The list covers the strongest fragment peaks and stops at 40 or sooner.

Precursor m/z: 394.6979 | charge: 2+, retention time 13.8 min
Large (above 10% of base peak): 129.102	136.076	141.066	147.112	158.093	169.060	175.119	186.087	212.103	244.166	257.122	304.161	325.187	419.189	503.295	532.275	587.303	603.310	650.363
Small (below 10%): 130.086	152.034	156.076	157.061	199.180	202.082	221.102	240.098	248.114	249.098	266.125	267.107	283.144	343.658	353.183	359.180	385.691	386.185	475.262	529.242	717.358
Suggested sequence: ANALDER (very high, 99%)
Modifications: none; Monoisotopic mass: 787.3824 Da; Intensity explained: 61%; Precursor neutral mass: 787.381 Da
Fragment assignments:
- y1, 175.119
- y2, 304.161
- y3, 419.189
- y4, 532.275
- y5, 603.310
- y6, 717.358
- y6++, 359.180
- b2, 186.087
- b3, 257.122
- b2-NH3, 169.060
- b3-NH3, 240.098
- b4-NH3, 353.183
- a2, 158.093
- p-H2O++, 385.691
- p-NH3++, 386.185

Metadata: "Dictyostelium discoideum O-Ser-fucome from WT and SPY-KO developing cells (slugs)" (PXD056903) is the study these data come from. The sample under study is from Dictyostelium discoideum. Experimental condition: strain: AX3; genotype: wild type; treatment: immunoprecipitation with anti-O-Ser-fucose antibody; extract: anti-FOS immunoprecipitate. Enzyme used for proteolysis: trypsin. The peptide ions were fragmented by HCD; the mass spectrometer was Q Exactive Plus.